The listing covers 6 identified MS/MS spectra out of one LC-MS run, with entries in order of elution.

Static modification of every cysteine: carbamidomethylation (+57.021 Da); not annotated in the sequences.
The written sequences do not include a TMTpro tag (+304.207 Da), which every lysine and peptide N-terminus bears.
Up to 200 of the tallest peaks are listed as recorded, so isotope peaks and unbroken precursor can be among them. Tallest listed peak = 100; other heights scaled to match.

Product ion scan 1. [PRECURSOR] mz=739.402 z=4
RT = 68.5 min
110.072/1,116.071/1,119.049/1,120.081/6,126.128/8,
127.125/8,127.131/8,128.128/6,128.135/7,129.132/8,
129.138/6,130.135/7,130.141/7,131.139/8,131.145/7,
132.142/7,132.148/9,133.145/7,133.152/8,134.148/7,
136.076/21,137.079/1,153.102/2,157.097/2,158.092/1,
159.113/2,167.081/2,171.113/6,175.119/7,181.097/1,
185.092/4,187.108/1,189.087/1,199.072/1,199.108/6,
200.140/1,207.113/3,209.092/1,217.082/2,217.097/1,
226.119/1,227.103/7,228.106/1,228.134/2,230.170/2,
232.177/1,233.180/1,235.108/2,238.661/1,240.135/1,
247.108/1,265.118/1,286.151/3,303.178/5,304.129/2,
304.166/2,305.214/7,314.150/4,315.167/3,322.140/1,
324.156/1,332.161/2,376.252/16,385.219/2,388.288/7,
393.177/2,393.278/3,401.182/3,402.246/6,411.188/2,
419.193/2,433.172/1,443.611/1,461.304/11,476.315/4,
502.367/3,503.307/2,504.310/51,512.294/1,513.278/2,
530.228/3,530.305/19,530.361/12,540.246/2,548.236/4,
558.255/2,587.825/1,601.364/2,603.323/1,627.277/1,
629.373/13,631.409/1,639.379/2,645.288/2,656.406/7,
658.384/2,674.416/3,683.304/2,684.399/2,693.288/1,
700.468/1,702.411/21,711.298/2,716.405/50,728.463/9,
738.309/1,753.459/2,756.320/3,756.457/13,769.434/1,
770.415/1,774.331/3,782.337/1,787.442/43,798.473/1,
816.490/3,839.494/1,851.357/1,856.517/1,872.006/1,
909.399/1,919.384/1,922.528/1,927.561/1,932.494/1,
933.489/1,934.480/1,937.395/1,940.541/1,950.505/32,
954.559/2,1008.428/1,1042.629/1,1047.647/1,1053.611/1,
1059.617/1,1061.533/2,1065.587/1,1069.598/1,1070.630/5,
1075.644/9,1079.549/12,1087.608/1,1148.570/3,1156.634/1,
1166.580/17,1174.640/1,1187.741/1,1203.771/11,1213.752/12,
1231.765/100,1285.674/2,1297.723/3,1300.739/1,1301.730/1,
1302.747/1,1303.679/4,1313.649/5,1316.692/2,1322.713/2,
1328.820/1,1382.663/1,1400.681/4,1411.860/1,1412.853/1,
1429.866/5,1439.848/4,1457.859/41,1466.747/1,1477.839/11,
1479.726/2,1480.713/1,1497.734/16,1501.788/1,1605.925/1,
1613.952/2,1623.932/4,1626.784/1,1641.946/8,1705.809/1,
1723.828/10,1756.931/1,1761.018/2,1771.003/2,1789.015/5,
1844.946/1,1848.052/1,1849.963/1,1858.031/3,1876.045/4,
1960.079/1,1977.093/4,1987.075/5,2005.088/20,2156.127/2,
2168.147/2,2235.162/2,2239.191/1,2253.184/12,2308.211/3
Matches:
  AQPTPKPEPSFSEYASVQVQR	99%
Matched intensity: 86%
Matched peaks: 120.081 [imm F], 126.128 [tag reporter], 127.125 [tag reporter], 127.131 [tag reporter], 128.128 [tag reporter], 128.135 [tag reporter], 129.132 [tag reporter], 129.138 [tag reporter], 130.135 [tag reporter], 130.141 [tag reporter], 131.139 [tag reporter], 131.145 [tag reporter], 132.142 [tag reporter], 132.148 [tag reporter], 133.145 [tag reporter], 133.152 [tag reporter], 134.148 [tag reporter], 136.076 [imm Y], 137.079 [imm Y isotope], 157.097 [int. PS-CO], 158.092 [y1-NH3+], 159.113 [int. SV-CO], 167.081 [int. PS-H2O], 171.113 [int. PT-CO], 175.119 [y1+], 181.097 [int. PT-H2O], 185.092 [int. PS], 187.108 [int. SV], 189.087 [int. SE-CO], 199.072 [int. SE-H2O], 199.108 [int. PT], 200.140 [int. VQ-CO], 207.113 [int. SF-CO], 209.092 [int. PE-H2O], 217.082 [int. SE], 217.097 [int. SF-H2O], 226.119 [int. QP], 227.103 [int. PE], 228.106 [int. PE isotope], 228.134 [int. VQ], 235.108 [int. SF], 286.151 [y2-NH3+], 303.178 [y2+], 304.129 [int. SFS-H2O], 305.214 [cleaved tag], 314.150 [int. PSF-H2O], 315.167 [int. SVQ], 322.140 [int. SFS], 324.156 [int. PEP], 332.161 [int. PSF], 376.252 [b1+], 385.219 [y3-NH3+], 402.246 [y3+], 411.188 [int. PEPS], 419.193 [int. PSFS], 476.315 [a2+], 502.367 [int. PK-CO], 504.310 [b2+], 512.294 [y4-H2O+], 513.278 [y4-NH3+], 530.305 [y4+], 530.361 [int. PK], 548.236 [int. PSFSE], 558.255 [int. PEPSF], 601.364 [b3+], 629.373 [y5+], 631.409 [int. TPK], 645.288 [int. PEPSFS], 656.406 [b7-NH3++], 674.416 [a4+], 684.399 [b4-H2O+], 702.411 [b4+], 711.298 [int. PSFSEY], 716.405 [y6+], 728.463 [int. PTPK], 756.457 [int. PKPE], 769.434 [y7-H2O+], 770.415 [y7-NH3+], 787.442 [y7+], 932.494 [y8-H2O+], 940.541 [int. PKPEPS], 950.505 [y8+], 954.559 [int. PTPKPE], 1061.533 [y9-H2O+], 1079.549 [y9+], 1148.570 [y10-H2O+], 1166.580 [y10+], 1203.771 [a6+], 1213.752 [b6-H2O+], 1231.765 [b6+], 1313.649 [y11+], 1328.820 [b7+], 1382.663 [y12-H2O+], 1400.681 [y12+], 1429.866 [a8+], 1439.848 [b8-H2O+], 1457.859 [b8+], 1479.726 [y13-H2O+], 1497.734 [y13+], 1613.952 [a10+], 1623.932 [b10-H2O+], 1626.784 [y14+], 1641.946 [b10+], 1705.809 [y15-H2O+], 1723.828 [y15+], 1761.018 [a11+], 1771.003 [b11-H2O+], 1789.015 [b11+], 1848.052 [a12+], 1858.031 [b12-H2O+], 1876.045 [b12+], 1977.093 [a13+], 1987.075 [b13-H2O+], 2005.088 [b13+], 2156.127 [y16+], 2168.147 [b14+], 2235.162 [y17-H2O+], 2239.191 [b15+], 2253.184 [y17+], 2308.211 [b16-H2O+]

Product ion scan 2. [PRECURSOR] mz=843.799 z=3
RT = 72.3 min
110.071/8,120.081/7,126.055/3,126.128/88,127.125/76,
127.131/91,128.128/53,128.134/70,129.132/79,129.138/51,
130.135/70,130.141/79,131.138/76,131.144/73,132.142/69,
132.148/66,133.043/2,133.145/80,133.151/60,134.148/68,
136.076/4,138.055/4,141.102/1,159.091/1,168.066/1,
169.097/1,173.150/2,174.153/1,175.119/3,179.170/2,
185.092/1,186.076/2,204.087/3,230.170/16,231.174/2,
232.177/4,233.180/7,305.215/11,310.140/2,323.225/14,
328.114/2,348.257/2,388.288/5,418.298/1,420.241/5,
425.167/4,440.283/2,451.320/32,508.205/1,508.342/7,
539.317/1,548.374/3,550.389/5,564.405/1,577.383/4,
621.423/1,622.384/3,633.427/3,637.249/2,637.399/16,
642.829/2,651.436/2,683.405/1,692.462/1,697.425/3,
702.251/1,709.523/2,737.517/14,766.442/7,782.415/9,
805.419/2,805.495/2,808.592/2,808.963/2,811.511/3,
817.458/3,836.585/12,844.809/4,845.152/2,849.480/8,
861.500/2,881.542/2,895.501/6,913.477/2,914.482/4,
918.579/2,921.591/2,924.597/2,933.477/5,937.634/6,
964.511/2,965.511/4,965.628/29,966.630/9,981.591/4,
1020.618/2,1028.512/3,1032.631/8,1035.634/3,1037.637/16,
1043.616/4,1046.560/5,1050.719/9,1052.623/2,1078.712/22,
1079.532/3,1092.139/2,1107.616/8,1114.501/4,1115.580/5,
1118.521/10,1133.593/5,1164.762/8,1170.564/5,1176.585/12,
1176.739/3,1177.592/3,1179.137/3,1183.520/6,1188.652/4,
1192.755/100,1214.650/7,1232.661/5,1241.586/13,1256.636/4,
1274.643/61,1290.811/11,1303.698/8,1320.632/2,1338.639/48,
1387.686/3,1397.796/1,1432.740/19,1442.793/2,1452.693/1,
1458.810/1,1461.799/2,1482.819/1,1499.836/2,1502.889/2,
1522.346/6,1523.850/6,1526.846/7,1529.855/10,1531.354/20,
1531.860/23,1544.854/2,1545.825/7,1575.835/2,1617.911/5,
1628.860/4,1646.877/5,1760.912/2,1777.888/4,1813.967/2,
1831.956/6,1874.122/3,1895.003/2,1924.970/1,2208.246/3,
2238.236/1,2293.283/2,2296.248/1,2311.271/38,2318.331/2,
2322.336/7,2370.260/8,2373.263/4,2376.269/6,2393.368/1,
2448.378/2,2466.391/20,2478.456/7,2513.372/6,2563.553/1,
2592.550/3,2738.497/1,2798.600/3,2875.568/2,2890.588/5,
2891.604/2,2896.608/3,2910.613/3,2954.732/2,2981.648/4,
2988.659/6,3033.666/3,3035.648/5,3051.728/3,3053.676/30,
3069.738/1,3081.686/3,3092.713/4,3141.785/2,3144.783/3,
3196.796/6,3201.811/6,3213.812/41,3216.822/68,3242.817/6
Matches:
  KVEINPPDDM[Oxidation]EWK	99%
Matched intensity: 61% | Species: Rattus norvegicus
Matched peaks: 126.128 [tag reporter], 127.125 [tag reporter], 127.131 [tag reporter], 128.128 [tag reporter], 128.134 [tag reporter], 129.132 [tag reporter], 129.138 [tag reporter], 130.135 [tag reporter], 130.141 [tag reporter], 131.138 [tag reporter], 131.144 [tag reporter], 132.142 [tag reporter], 132.148 [tag reporter], 133.145 [tag reporter], 133.151 [tag reporter], 134.148 [tag reporter], 159.091 [imm W], 305.215 [cleaved tag], 310.140 [int. PPD], 328.114 [int. PDD], 425.167 [int. PPDD], 451.320 [y1+], 637.399 [y2+], 709.523 [a1+], 737.517 [b1+], 766.442 [y3+], 808.592 [a2+], 808.963 [b9++], 836.585 [b2+], 849.480 [y4-CH4SO+], 913.477 [y4+], 937.634 [a3+], 964.511 [y5-CH4SO+], 965.628 [b3+], 966.630 [b3+ isotope], 1028.512 [y5+], 1050.719 [a4+], 1078.712 [b4+], 1079.532 [y6-CH4SO+], 1164.762 [a5+], 1176.585 [y7-CH4SO+], 1177.592 [y7-CH4SO+ isotope], 1192.755 [b5+], 1387.686 [y9-CH4SO+]

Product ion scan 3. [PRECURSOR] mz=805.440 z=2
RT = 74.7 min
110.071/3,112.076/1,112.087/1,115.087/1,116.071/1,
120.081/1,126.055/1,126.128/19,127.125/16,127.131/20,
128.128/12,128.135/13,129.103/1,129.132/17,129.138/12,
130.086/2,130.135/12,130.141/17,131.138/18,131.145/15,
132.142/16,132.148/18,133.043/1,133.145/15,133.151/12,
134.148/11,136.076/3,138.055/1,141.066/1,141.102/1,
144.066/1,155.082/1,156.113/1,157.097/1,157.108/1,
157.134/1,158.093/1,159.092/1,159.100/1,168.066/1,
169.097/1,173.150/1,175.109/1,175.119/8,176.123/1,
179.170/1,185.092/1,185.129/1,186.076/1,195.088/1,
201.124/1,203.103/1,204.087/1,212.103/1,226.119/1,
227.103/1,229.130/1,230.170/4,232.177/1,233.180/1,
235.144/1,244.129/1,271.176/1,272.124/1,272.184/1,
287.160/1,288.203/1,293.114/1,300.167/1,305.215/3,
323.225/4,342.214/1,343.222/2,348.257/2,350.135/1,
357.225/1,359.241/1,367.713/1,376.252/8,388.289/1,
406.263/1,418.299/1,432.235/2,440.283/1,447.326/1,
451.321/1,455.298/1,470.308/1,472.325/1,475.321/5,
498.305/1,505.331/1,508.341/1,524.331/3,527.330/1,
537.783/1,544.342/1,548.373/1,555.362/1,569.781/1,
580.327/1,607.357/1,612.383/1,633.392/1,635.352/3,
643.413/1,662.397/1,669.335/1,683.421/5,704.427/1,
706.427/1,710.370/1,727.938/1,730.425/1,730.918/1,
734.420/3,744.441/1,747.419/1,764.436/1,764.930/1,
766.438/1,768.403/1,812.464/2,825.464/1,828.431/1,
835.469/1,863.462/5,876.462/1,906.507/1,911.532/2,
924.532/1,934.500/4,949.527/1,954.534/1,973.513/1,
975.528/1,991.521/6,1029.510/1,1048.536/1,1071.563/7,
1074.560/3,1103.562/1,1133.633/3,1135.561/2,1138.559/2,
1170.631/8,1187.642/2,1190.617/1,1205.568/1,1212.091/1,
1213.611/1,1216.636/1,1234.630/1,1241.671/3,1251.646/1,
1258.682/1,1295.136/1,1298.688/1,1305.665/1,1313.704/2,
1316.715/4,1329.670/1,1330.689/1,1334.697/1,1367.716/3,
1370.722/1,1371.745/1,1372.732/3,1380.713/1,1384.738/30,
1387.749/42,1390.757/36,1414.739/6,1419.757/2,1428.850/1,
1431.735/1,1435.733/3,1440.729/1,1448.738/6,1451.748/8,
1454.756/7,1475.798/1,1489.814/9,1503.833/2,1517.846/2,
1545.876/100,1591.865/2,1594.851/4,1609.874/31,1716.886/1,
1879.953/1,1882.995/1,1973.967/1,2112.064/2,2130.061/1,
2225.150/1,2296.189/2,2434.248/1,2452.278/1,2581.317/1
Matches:
  AVCVEAGM[Oxidation]IALR	90%
Matched intensity: 51% | Species: Rattus norvegicus
Matched peaks: 112.087 [imm R-NH3], 126.128 [tag reporter], 127.125 [tag reporter], 127.131 [tag reporter], 128.128 [tag reporter], 128.135 [tag reporter], 129.132 [tag reporter], 129.138 [tag reporter], 130.135 [tag reporter], 130.141 [tag reporter], 131.138 [tag reporter], 131.145 [tag reporter], 132.142 [tag reporter], 132.148 [tag reporter], 133.043 [imm C(cam)], 133.145 [tag reporter], 133.151 [tag reporter], 134.148 [tag reporter], 157.108 [y1-H2O+], 158.093 [y1-NH3+], 175.119 [y1+], 176.123 [y1+ isotope], 271.176 [y2-NH3+], 288.203 [y2+], 305.215 [cleaved tag], 342.214 [y3-NH3+], 348.257 [a1+], 359.241 [y3+], 376.252 [b1+], 447.326 [a2+], 455.298 [y4-NH3+], 472.325 [y4+], 475.321 [b2+], 555.362 [y5-CH4SO+], 607.357 [a3+], 612.383 [y6-CH4SO+], 635.352 [b3+], 683.421 [y7-CH4SO+], 706.427 [a4+], 734.420 [b4+], 747.419 [y7+], 812.464 [y8-CH4SO+], 835.469 [a5+], 863.462 [b5+], 876.462 [y8+], 906.507 [a6+], 911.532 [y9-CH4SO+], 934.500 [b6+], 973.513 [b7-H2O+], 975.528 [y9+], 991.521 [b7+], 1071.563 [y10-CH4SO+], 1074.560 [b8-CH4SO+], 1135.561 [y10+], 1138.559 [b8+], 1170.631 [y11-CH4SO+], 1187.642 [b9-CH4SO+], 1234.630 [y11+], 1251.646 [b9+], 1258.682 [b10-CH4SO+], 1609.874 [precursor+]

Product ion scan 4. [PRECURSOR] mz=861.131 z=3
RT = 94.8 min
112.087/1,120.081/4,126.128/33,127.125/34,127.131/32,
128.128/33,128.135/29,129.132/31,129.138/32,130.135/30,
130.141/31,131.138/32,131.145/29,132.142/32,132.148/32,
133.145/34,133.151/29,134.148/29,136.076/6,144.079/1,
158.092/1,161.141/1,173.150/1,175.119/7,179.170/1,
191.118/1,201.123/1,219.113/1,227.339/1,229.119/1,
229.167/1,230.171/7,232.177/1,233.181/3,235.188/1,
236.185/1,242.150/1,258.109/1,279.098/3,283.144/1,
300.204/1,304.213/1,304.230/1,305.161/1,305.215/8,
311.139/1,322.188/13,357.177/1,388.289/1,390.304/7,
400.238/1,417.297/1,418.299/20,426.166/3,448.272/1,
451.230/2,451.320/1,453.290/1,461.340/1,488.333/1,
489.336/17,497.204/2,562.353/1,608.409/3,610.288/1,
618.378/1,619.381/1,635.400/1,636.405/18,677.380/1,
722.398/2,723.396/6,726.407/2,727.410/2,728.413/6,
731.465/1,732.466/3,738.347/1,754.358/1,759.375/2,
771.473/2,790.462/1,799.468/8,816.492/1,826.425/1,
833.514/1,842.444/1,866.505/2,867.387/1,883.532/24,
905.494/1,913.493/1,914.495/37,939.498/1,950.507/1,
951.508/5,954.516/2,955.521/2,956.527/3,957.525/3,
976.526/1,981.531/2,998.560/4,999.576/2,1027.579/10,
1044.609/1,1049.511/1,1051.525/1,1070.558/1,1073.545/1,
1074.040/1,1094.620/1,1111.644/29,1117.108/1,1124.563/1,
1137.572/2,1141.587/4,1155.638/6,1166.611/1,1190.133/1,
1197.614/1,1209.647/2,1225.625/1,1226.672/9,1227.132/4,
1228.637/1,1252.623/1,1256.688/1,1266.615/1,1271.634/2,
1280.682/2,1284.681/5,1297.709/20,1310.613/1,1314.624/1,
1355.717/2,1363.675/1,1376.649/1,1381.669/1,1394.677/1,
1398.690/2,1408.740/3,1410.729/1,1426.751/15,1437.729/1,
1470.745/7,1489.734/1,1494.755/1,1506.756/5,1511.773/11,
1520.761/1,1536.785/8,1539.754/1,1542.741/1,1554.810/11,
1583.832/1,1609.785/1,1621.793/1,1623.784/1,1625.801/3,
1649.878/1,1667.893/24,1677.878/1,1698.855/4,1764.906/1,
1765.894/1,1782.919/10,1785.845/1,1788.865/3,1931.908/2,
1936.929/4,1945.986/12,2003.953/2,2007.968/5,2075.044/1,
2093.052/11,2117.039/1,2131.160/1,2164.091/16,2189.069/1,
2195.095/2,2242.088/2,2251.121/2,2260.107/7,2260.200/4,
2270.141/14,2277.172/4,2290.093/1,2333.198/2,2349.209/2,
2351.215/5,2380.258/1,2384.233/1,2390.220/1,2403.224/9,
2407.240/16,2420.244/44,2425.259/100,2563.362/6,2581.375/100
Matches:
  LAFYDLQEADLDKEFR	99%
Matched intensity: 74% | Species: Rattus norvegicus
Matched peaks: 112.087 [imm R-NH3], 120.081 [imm F], 126.128 [tag reporter], 127.125 [tag reporter], 127.131 [tag reporter], 128.128 [tag reporter], 128.135 [tag reporter], 129.132 [tag reporter], 129.138 [tag reporter], 130.135 [tag reporter], 130.141 [tag reporter], 131.138 [tag reporter], 131.145 [tag reporter], 132.142 [tag reporter], 132.148 [tag reporter], 133.145 [tag reporter], 133.151 [tag reporter], 134.148 [tag reporter], 136.076 [imm Y], 158.092 [y1-NH3+], 175.119 [y1+], 191.118 [int. AF-CO], 201.123 [int. DL-CO], 219.113 [int. AF], 229.119 [int. DL], 242.150 [int. LQ], 258.109 [int. QE], 279.098 [int. YD], 283.144 [int. FY-CO], 305.161 [y2-NH3+], 305.215 [cleaved tag], 311.139 [int. FY], 322.188 [y2+], 357.177 [int. DLQ], 390.304 [a1+], 418.299 [b1+], 426.166 [int. FYD], 451.230 [y3+], 461.340 [a2+], 489.336 [b2+], 497.204 [int. AFYD], 562.353 [int. KE], 608.409 [a3+], 636.405 [b3+], 677.380 [int. DKE], 771.473 [a4+], 790.462 [int. LDKE], 799.468 [b4+], 866.505 [y4-NH3+], 883.532 [y4+], 914.495 [b5+], 981.531 [y5-NH3+], 998.560 [y5+], 1027.579 [b6+], 1073.545 [y15-H2O++], 1074.040 [y15-H2O++ isotope], 1094.620 [y6-NH3+], 1111.644 [y6+], 1155.638 [b7+], 1209.647 [y7-NH3+], 1226.672 [y7+], 1256.688 [a8+], 1280.682 [y8-NH3+], 1284.681 [b8+], 1297.709 [y8+], 1355.717 [b9+], 1408.740 [y9-H2O+], 1426.751 [y9+], 1470.745 [b10+], 1536.785 [y10-H2O+], 1554.810 [y10+], 1583.832 [b11+], 1649.878 [y11-H2O+], 1667.893 [y11+], 1698.855 [b12+], 1764.906 [y12-H2O+], 1765.894 [y12-NH3+], 1782.919 [y12+], 1945.986 [y13+], 2075.044 [y14-H2O+], 2093.052 [y14+], 2131.160 [b13+], 2164.091 [y15+], 2260.200 [b14+], 2581.375 [precursor+]

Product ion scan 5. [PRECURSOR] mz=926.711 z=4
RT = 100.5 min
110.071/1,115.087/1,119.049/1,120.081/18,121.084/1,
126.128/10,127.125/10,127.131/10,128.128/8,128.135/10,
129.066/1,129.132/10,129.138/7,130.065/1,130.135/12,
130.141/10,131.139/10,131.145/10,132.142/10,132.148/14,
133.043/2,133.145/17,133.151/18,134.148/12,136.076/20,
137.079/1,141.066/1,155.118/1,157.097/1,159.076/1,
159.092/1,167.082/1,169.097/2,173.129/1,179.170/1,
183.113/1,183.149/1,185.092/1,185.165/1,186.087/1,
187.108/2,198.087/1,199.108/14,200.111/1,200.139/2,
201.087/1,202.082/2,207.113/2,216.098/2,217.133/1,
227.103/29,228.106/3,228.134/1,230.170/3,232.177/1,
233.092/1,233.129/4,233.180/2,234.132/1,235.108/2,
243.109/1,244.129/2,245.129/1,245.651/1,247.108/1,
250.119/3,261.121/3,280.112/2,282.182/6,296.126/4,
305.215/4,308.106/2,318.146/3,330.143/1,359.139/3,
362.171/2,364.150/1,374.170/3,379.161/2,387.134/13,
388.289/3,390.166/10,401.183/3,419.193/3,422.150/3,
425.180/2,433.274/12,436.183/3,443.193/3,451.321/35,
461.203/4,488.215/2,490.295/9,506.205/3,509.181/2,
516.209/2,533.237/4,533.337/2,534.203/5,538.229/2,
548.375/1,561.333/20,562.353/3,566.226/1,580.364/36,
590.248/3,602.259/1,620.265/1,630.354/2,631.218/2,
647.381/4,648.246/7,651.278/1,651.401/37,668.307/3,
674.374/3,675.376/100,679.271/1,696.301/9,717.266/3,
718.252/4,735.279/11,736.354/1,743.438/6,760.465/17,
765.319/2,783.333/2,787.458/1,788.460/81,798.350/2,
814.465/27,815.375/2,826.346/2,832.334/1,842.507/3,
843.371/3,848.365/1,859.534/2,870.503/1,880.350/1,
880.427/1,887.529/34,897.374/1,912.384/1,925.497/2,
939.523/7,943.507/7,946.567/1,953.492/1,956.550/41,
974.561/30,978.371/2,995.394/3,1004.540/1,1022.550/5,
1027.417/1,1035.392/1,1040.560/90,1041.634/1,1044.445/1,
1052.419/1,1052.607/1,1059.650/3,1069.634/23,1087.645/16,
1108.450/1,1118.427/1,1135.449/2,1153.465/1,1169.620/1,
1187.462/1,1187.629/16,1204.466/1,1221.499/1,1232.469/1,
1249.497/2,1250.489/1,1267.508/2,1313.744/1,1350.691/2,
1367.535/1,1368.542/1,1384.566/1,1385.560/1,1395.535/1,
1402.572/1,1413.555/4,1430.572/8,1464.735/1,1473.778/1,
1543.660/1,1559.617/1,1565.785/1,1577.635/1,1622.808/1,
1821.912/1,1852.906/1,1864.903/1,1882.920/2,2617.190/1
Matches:
  QGANIVSLPECFNSPYGTNYFPEYAEK	99%
Matched intensity: 86% | Species: Rattus norvegicus
Matched peaks: 120.081 [imm F], 121.084 [imm F isotope], 126.128 [tag reporter], 127.125 [tag reporter], 127.131 [tag reporter], 128.128 [tag reporter], 128.135 [tag reporter], 129.066 [int. GA], 129.132 [tag reporter], 129.138 [tag reporter], 130.135 [tag reporter], 130.141 [tag reporter], 131.139 [tag reporter], 131.145 [tag reporter], 132.142 [tag reporter], 132.148 [tag reporter], 133.043 [imm C(cam)], 133.145 [tag reporter], 133.151 [tag reporter], 134.148 [tag reporter], 136.076 [imm Y], 137.079 [imm Y isotope], 141.066 [int. GT-H2O], 157.097 [int. SP-CO], 159.076 [int. GT], 167.082 [int. SP-H2O], 169.097 [int. VS-H2O], 185.092 [int. SP], 186.087 [int. AN], 187.108 [int. VS], 198.087 [int. TN-H2O], 199.108 [int. PE-CO], 200.111 [int. PE-CO isotope], 200.139 [int. NI-CO], 201.087 [int. AE], 202.082 [int. NS], 207.113 [int. YA-CO], 216.098 [int. TN], 217.133 [int. FP-CO], 227.103 [int. PE], 228.106 [int. PE isotope], 228.134 [int. NI], 235.108 [int. YA], 243.109 [int. GAN], 245.129 [int. FP], 280.112 [int. CF-CO], 305.215 [cleaved tag], 308.106 [int. CF], 318.146 [int. PYG], 364.150 [int. EYA], 374.170 [int. FPE], 379.161 [int. TNY], 387.134 [int. PEC], 390.166 [int. PEY], 419.193 [int. PYGT], 422.150 [int. CFN], 425.180 [int. NYF], 433.274 [b1+], 436.183 [int. YGTN], 451.321 [y1+], 461.203 [int. PEYA], 490.295 [b2+], 509.181 [int. CFNS], 533.237 [int. PYGTN], 533.337 [a3+], 534.203 [int. PECF], 561.333 [b3+], 562.353 [y2-H2O+], 580.364 [y2+], 590.248 [int. PEYAE], 647.381 [a4+], 648.246 [int. PECFN], 651.401 [y3+], 675.376 [b4+], 696.301 [int. PYGTNY], 735.279 [int. PECFNS], 760.465 [a5+], 788.460 [b5+], 814.465 [y4+], 859.534 [a6+], 870.503 [b6-NH3+], 887.529 [b6+], 943.507 [y5+], 946.567 [a7+], 956.550 [b7-H2O+], 974.561 [b7+], 1022.550 [y6-H2O+], 1040.560 [y6+], 1059.650 [a8+], 1069.634 [b8-H2O+], 1087.645 [b8+], 1169.620 [y7-H2O+], 1187.629 [y7+], 1313.744 [b10+], 1350.691 [y8+], 1464.735 [y9+], 1473.778 [b11+], 1565.785 [y10+], 1622.808 [y11+], 1821.912 [b14+], 1864.903 [y13-H2O+], 1882.920 [y13+], 2617.190 [y19+]

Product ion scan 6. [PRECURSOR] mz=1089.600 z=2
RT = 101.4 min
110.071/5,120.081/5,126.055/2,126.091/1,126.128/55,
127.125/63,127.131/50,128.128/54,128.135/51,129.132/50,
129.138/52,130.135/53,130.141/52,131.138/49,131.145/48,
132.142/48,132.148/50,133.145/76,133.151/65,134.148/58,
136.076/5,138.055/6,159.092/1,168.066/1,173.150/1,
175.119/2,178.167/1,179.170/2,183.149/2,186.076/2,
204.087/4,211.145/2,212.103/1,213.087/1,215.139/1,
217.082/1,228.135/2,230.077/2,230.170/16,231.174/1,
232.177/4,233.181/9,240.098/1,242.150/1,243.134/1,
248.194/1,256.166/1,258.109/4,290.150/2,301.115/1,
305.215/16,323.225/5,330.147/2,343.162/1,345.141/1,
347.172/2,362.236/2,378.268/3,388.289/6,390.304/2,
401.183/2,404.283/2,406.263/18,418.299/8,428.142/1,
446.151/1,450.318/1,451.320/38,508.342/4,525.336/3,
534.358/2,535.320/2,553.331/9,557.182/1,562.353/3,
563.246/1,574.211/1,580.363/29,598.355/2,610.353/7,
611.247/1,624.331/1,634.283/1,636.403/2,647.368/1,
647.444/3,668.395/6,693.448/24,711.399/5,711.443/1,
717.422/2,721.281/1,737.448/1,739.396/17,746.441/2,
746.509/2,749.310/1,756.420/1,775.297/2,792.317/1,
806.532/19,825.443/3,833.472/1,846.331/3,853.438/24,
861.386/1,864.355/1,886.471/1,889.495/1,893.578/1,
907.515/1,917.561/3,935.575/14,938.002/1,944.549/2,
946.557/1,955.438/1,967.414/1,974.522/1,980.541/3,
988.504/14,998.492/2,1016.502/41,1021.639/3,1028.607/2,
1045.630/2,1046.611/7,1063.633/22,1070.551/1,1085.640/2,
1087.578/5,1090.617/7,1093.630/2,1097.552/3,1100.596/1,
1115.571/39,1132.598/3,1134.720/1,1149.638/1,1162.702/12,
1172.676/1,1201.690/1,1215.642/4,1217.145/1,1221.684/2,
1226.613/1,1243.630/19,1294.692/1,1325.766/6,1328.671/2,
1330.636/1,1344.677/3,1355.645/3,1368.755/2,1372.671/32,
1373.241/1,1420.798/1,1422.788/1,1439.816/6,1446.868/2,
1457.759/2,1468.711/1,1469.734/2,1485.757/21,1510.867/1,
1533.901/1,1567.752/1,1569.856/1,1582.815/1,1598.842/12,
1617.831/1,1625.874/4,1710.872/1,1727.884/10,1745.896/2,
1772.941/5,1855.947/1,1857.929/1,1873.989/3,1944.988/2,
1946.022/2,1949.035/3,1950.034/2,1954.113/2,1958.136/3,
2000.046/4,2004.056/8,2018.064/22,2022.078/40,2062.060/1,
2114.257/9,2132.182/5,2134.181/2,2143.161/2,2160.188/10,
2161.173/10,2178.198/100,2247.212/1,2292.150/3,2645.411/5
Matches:
  TFGENYVQELLEK	99%
Matched intensity: 80% | Species: Rattus norvegicus
Matched peaks: 120.081 [imm F], 126.128 [tag reporter], 127.125 [tag reporter], 127.131 [tag reporter], 128.128 [tag reporter], 128.135 [tag reporter], 129.132 [tag reporter], 129.138 [tag reporter], 130.135 [tag reporter], 130.141 [tag reporter], 131.138 [tag reporter], 131.145 [tag reporter], 132.142 [tag reporter], 132.148 [tag reporter], 133.145 [tag reporter], 133.151 [tag reporter], 134.148 [tag reporter], 136.076 [imm Y], 215.139 [int. EL-CO], 228.135 [int. VQ], 240.098 [int. QE-H2O], 243.134 [int. EL], 258.109 [int. QE], 301.115 [int. GEN], 305.215 [cleaved tag], 378.268 [a1+], 406.263 [b1+], 451.320 [y1+], 525.336 [a2+], 535.320 [b2-H2O+], 553.331 [b2+], 562.353 [y2-H2O+], 580.363 [y2+], 610.353 [b3+], 693.448 [y3+], 711.399 [y9-H2O++], 739.396 [b4+], 806.532 [y4+], 825.443 [a5+], 853.438 [b5+], 917.561 [y5-H2O+], 935.575 [y5+], 988.504 [a6+], 998.492 [b6-H2O+], 1016.502 [b6+], 1045.630 [y6-H2O+], 1046.611 [y6-NH3+], 1063.633 [y6+], 1087.578 [a7+], 1097.552 [b7-H2O+], 1115.571 [b7+], 1162.702 [y7+], 1215.642 [a8+], 1226.613 [b8-NH3+], 1243.630 [b8+], 1325.766 [y8+], 1344.677 [a9+], 1355.645 [b9-NH3+], 1372.671 [b9+], 1422.788 [y9-NH3+], 1439.816 [y9+], 1457.759 [a10+], 1485.757 [b10+], 1598.842 [b11+], 1625.874 [y11+], 1727.884 [b12+], 1772.941 [y12+], 2178.198 [precursor+]

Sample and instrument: Source organism: Rattus norvegicus. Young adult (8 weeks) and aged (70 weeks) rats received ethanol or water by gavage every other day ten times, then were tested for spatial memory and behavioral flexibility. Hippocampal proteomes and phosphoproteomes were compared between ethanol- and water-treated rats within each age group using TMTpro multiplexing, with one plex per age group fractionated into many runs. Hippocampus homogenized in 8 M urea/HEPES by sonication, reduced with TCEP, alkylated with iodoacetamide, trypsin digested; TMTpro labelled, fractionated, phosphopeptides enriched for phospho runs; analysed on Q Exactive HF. Recorded for this sample: material: hippocampus; time: young adult (8 weeks old at start); tmt mix: ethanol gavage and water gavage rats; fraction: 2. Proteolysis was carried out with trypsin. Instrument used: Q Exactive HF.